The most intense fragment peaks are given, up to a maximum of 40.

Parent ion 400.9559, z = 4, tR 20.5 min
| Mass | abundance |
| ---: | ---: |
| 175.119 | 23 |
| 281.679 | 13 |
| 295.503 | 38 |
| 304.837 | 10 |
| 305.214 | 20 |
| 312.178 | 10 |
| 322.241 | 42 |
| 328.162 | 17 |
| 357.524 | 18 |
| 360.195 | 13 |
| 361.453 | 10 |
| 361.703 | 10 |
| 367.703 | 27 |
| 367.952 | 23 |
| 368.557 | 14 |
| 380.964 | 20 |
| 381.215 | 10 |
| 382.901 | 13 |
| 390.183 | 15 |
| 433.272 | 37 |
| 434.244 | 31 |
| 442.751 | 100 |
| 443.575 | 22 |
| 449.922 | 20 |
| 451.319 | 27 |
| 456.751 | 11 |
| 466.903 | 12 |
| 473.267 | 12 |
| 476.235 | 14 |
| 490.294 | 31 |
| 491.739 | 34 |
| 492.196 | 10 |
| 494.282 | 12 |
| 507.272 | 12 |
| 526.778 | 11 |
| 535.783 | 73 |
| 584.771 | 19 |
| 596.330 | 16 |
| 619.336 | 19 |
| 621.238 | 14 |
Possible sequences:
1) (tmtpro)-QGEHRPS(ph)LHR [0.99]
Molecular formula: C58[13C]7H107N22[15N]2O21P
Matched intensity: 55%
Cleavages seen: 6 of 9
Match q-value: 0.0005
Species: Mus musculus
Precursor neutral mass: 1599.794 Da
Ions assigned: 175.119 (y1), 304.837 (b5^3+), 305.214 (cleaved tag), 312.178 (y2), 328.162 (y7^3+), 390.183 (y9^3+), 433.272 (b1), 442.751 (y7-98^2+), 456.751 (b5^2+), 473.267 (b2-17), 476.235 (b9^3+), 490.294 (b2), 491.739 (y7^2+), 494.282 (y4-98), 507.272 (y8-98^2+), 535.783 (y9-98^2+), 584.771 (y9^2+), 596.330 (b8-98^2+), 619.336 (b3)

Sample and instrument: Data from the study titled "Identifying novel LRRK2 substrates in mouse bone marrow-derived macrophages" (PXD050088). Species: Mus musculus. Experimental condition: material: bone marrow-derived macrophages. Protease used: trypsin. MS2 spectra: CID, acquired on Orbitrap Eclipse.